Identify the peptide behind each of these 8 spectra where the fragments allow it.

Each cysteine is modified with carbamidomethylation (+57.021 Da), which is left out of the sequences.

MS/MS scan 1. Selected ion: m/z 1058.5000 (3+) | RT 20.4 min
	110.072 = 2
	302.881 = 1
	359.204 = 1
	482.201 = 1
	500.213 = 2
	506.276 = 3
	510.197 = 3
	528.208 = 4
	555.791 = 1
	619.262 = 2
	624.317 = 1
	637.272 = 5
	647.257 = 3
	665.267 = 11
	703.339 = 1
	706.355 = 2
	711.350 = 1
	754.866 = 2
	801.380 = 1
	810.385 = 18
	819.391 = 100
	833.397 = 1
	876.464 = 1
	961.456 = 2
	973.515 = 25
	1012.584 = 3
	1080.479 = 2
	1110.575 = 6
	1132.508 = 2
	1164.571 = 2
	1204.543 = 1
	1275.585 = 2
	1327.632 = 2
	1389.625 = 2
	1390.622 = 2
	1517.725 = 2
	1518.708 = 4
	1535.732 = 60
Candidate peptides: {"[Acetyl]-ESRGSESGIFTNTKESSSHHPGIAEFPSR": 0.90}
Stretches of unproven order: E1-K14, G22-I23, A24-E25, P27-R29
Interpreted peaks: 359.20 (y3) | 506.28 (y4) | 706.36 (y6) | 876.46 (y8) | 973.52 (y9) | 1110.58 (y10) | 555.79 (y10++) | 624.32 (y11++) | 711.35 (y13++) | 754.87 (y14++) | 819.39 (y15++) | 833.40 (b15++) | 810.39 (y15-H2O++) | 1390.62 (b13-H2O) | 1518.71 (b14-H2O) | 110.07 (imm H)

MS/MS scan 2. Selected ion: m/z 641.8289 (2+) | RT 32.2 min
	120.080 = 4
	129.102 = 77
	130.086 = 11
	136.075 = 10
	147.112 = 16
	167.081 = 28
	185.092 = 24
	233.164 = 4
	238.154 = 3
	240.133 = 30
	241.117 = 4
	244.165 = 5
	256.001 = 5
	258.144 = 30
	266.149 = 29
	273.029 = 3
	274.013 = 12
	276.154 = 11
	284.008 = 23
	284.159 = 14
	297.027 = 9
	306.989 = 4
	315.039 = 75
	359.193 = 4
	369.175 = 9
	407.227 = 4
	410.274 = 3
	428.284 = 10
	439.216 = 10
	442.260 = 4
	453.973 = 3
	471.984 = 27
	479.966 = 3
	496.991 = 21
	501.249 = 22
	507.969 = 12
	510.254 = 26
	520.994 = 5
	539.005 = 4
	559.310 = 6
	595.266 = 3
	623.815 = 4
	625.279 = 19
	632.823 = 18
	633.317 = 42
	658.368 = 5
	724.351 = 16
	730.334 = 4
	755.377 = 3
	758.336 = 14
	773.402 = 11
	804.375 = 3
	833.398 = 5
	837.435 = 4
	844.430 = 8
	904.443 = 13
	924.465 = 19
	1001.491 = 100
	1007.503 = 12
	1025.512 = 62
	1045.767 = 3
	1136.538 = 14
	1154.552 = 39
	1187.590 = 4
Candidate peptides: {"KETSLVDAYEK": 0.99}
Stretches of unproven order: none
Interpreted peaks: 147.11 (y1) | 276.15 (y2) | 439.22 (y3) | 510.25 (y4) | 625.28 (y5) | 724.35 (y6) | 837.44 (y7) | 924.47 (y8) | 1025.51 (y9) | 1154.55 (y10) | 258.14 (b2) | 359.19 (b3) | 559.31 (b5) | 658.37 (b6) | 773.40 (b7) | 844.43 (b8) | 1007.50 (b9) | 1136.54 (b10) | 129.10 (y1-H2O) | 130.09 (y1-NH3) | 240.13 (b2-H2O) | 241.12 (b2-NH3) | 632.82 (parent-H2O++) | 633.32 (parent-NH3++) | 136.08 (imm Y)

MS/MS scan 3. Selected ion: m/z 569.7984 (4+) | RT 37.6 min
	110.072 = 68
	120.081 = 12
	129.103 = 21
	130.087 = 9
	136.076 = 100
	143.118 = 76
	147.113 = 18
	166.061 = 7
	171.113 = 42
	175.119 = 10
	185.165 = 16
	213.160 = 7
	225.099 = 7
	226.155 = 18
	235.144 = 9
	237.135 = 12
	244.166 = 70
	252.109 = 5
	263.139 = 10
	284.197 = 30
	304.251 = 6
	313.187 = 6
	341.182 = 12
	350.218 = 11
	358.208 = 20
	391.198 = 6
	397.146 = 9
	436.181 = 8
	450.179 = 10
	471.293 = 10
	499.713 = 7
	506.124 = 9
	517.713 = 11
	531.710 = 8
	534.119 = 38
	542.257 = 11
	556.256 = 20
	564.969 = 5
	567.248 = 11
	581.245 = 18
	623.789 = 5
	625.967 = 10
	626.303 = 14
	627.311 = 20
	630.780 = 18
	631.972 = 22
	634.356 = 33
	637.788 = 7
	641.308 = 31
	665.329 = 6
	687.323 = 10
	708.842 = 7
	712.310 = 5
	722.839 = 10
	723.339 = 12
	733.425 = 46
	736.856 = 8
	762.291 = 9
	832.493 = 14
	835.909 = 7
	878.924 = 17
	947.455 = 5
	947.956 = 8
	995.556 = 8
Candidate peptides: {"AVLVHSGDNHGGHYVVYLNPK": 0.99}
Stretches of unproven order: A1-V2, S6-H13
Interpreted peaks: 147.11 (y1) | 244.17 (y2) | 358.21 (y3) | 471.29 (y4) | 634.36 (y5) | 733.43 (y6) | 832.49 (y7) | 995.56 (y8) | 878.92 (y16++) | 947.46 (y17++) | 631.97 (y17+++) | 171.11 (b2) | 284.20 (b3) | 641.31 (b13++) | 722.84 (b14++) | 129.10 (y1-H2O) | 130.09 (y1-NH3) | 226.16 (y2-H2O) | 341.18 (y3-NH3) | 143.12 (a2) | 185.17 (VL-CO internal) | 213.16 (VL internal) | 225.10 (HS internal) | 235.14 (YV-CO internal) | 237.14 (VH internal) | 252.11 (NH internal) | 263.14 (YV internal) | 350.22 (LVH internal) | 391.20 (YLN internal) | 397.15 (HSGD internal) | 110.07 (imm H) | 136.08 (imm Y) | 723.34 (b14++ isotope) | 947.96 (y17++ isotope)

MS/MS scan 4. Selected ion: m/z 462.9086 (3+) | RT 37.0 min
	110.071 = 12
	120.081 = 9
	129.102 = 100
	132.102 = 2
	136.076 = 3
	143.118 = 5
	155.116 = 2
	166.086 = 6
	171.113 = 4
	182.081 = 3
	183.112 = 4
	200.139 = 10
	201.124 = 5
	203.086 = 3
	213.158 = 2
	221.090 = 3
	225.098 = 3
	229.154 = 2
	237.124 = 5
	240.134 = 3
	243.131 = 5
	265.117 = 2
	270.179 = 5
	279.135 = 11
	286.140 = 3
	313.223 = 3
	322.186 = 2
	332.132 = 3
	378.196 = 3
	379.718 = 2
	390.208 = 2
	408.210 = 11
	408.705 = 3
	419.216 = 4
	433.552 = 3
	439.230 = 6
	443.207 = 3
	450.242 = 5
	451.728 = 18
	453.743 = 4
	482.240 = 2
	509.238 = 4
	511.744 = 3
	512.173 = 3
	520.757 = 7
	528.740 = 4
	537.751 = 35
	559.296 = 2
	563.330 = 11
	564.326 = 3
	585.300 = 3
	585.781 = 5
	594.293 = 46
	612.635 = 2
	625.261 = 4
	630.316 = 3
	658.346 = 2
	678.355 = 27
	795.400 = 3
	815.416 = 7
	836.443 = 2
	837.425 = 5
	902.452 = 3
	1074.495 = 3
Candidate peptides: {"AKLGDSHDLQRF": 0.99}
Stretches of unproven order: none
Interpreted peaks: 166.09 (y1) | 322.19 (y2) | 450.24 (y3) | 563.33 (y4) | 678.36 (y5) | 815.42 (y6) | 408.21 (y6++) | 902.45 (y7) | 451.73 (y7++) | 509.24 (y8++) | 1074.50 (y9) | 537.75 (y9++) | 594.29 (y10++) | 658.35 (y11++) | 439.23 (y11+++) | 200.14 (b2) | 313.22 (b3) | 528.74 (y9-H2O++) | 585.78 (y10-NH3++) | 183.11 (b2-NH3) | 143.12 (LG-CO internal) | 171.11 (LG internal) | 225.10 (SH internal) | 286.14 (LGD internal) | 110.07 (imm H) | 120.08 (imm F)

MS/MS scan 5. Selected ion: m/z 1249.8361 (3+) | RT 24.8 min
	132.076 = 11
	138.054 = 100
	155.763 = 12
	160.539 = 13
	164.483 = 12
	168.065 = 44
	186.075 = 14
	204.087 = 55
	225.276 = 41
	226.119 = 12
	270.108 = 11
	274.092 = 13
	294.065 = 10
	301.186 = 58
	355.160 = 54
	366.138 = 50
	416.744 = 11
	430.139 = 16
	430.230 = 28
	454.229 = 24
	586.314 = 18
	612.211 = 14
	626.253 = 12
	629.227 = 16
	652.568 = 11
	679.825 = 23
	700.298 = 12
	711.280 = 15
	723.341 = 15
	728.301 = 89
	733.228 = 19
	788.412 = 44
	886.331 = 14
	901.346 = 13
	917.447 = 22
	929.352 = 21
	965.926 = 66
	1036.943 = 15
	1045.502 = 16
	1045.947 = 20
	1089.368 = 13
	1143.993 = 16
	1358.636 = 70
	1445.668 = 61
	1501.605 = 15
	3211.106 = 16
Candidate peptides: {"NCPGAEVPEGECCPVCPDGSESPTDQETTGVEGPK isolated at M+1": 0.85}
Stretches of unproven order: N1-E6, P8-C13, P14-V15, P17-E21, P23-D25, G30-V31, G33-K35
Interpreted peaks: 301.19 (y3) | 430.23 (y4) | 586.31 (y6) | 788.41 (y8) | 917.45 (y9) | 1045.50 (y10) | 1358.64 (y13) | 679.83 (y13++) | 1445.67 (y14) | 723.34 (y14++) | 965.93 (y19++) | 1045.95 (y20++) | 1143.99 (y22++) | 629.23 (b6) | 728.30 (b7) | 1036.94 (y20-H2O++) | 1501.61 (y28-NH3++) | 612.21 (b6-NH3) | 711.28 (b7-NH3) | 226.12 (PGA internal) | 270.11 (PDG internal) | 355.16 (PGAE internal) | 430.14 (CPDG internal) | 454.23 (PGAEV internal) | 733.23 (PEGECC internal)

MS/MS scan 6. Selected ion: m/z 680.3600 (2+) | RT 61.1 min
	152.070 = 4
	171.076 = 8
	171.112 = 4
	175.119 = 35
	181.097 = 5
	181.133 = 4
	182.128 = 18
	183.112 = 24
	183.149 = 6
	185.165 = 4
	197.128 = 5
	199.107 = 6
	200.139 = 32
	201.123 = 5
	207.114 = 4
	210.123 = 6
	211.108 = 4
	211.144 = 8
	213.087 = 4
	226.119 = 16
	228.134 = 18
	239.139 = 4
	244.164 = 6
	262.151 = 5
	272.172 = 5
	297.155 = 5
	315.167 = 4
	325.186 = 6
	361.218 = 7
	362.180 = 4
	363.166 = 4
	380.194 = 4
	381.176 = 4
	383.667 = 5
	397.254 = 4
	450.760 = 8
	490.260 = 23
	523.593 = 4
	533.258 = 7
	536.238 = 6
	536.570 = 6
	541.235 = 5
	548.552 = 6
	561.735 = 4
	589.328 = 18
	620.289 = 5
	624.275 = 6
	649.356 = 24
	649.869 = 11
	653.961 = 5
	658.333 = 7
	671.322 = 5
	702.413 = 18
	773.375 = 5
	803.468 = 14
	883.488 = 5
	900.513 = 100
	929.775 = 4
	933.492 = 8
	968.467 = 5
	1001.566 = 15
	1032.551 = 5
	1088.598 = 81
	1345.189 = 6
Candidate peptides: {"[Carbamyl]-Q[Deamidated]VSTPTLVEVSR": 0.99}
Stretches of unproven order: Q1-V2
Interpreted peaks: 175.12 (y1) | 262.15 (y2) | 361.22 (y3) | 490.26 (y4) | 589.33 (y5) | 702.41 (y6) | 803.47 (y7) | 900.51 (y8) | 450.76 (y8++) | 1001.57 (y9) | 1088.60 (y10) | 883.49 (y8-NH3) | 171.11 (TP-CO internal) | 181.10 (TP-H2O internal) | 199.11 (TP internal)

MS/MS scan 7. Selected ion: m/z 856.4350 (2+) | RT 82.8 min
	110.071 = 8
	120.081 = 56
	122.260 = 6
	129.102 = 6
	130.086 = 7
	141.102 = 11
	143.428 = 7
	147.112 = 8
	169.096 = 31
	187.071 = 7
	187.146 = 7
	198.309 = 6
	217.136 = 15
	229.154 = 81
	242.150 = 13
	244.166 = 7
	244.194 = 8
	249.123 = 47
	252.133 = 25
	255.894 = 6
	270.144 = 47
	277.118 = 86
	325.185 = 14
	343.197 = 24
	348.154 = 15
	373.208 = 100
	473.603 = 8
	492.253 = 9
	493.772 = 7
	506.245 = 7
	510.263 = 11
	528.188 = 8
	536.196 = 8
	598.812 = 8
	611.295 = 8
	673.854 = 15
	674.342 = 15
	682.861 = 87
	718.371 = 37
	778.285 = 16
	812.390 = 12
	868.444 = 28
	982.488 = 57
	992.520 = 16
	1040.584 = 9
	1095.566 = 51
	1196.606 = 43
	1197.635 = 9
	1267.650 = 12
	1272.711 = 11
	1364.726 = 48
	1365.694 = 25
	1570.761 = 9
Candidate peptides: {"FEAPATINSASLHPEK": 0.99}
Stretches of unproven order: F1-E2, S9-L12, P14-E15
Interpreted peaks: 147.11 (y1) | 373.21 (y3) | 510.26 (y4) | 868.44 (y8) | 982.49 (y9) | 1095.57 (y10) | 1196.61 (y11) | 598.81 (y11++) | 1267.65 (y12) | 1364.73 (y13) | 682.86 (y13++) | 718.37 (y14++) | 277.12 (b2) | 348.15 (b3) | 129.10 (y1-H2O) | 130.09 (y1-NH3) | 492.25 (y4-H2O) | 673.85 (y13-H2O++) | 674.34 (y13-NH3++) | 249.12 (a2) | 141.10 (AP-CO internal) | 169.10 (AP internal) | 252.13 (PAT-H2O internal) | 270.14 (PAT internal) | 110.07 (imm H) | 120.08 (imm F)

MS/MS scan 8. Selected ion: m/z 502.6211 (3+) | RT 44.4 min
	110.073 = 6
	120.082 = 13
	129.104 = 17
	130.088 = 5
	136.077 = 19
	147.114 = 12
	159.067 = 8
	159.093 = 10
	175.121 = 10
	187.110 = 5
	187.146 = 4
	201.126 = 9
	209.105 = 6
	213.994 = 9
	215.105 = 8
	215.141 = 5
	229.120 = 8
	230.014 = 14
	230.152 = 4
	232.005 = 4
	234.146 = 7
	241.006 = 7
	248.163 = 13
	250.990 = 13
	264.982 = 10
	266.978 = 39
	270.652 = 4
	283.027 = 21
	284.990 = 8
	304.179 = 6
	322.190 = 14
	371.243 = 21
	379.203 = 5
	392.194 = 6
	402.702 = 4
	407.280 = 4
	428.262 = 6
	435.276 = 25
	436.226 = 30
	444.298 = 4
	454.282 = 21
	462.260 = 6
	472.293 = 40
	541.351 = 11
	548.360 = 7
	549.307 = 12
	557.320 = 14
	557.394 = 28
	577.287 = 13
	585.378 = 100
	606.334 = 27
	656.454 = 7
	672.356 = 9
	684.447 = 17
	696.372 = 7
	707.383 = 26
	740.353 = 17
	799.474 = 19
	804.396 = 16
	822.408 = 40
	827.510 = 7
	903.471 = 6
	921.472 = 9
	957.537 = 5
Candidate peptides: {"RTLTIVDTGIGMTK": 0.50, "RTLTLVDTGIGMTK": 0.50}
The sequence fits with Ile and with Leu.
Interpreted peaks, assuming the first: 147.11 (y1) | 248.16 (y2) | 379.20 (y3) | 436.23 (y4) | 549.31 (y5) | 606.33 (y6) | 707.38 (y7) | 822.41 (y8) | 921.47 (y9) | 371.24 (b3) | 472.29 (b4) | 585.38 (b5) | 684.45 (b6) | 799.47 (b7) | 957.54 (b9) | 129.10 (y1-H2O) | 130.09 (y1-NH3) | 230.15 (y2-H2O) | 804.40 (y8-H2O) | 402.70 (y8-H2O++) | 903.47 (y9-H2O) | 454.28 (b4-H2O) | 444.30 (a4) | 656.45 (a6) | 187.11 (VD-CO internal) | 187.15 (TL-CO internal) | 215.11 (VD internal) | 215.14 (TL internal)

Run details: The sample is from Homo sapiens. The experiment used HCD for fragmentation.